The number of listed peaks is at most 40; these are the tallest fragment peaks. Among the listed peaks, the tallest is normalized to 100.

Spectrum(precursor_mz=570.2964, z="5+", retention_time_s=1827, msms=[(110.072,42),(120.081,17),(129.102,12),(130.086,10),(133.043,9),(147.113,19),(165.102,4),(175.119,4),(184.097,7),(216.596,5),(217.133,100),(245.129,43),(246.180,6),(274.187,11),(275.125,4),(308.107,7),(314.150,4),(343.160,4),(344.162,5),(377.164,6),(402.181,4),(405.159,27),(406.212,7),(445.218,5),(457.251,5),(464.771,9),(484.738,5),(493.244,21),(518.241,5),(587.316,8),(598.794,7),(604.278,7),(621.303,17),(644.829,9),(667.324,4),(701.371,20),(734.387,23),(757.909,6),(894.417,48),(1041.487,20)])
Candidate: HHIHTK(succ)NVEHIIDSLRDEGIEVR
Chance of being right: 0.90
Molecular formula: C122H195N39O40
Precursor error: +1.1 ppm
Backbone bonds with an ion: 9 of 22
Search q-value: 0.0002
Protein match: NAD kinase 2, mitochondrial (Nadk2, Q8C5H8)
What each peak is: Imm-H = 110.072 | y1+ = 175.119 | y2+ = 274.187 | b2+ = 275.125 | int. NVE = 343.160 | b10+++ = 445.218 | b7++ = 484.738 | y10++ = 587.316 | b9++ = 598.794 | y11++ = 644.829 | b10++ = 667.324 | y12++ = 701.371 | y13++ = 757.909

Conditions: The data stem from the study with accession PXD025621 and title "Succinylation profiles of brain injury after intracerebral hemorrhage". This sample is of Mus musculus origin. Enzymatic digestion was performed using trypsin. Which instrument and fragmentation? Q Exactive HF and HCD.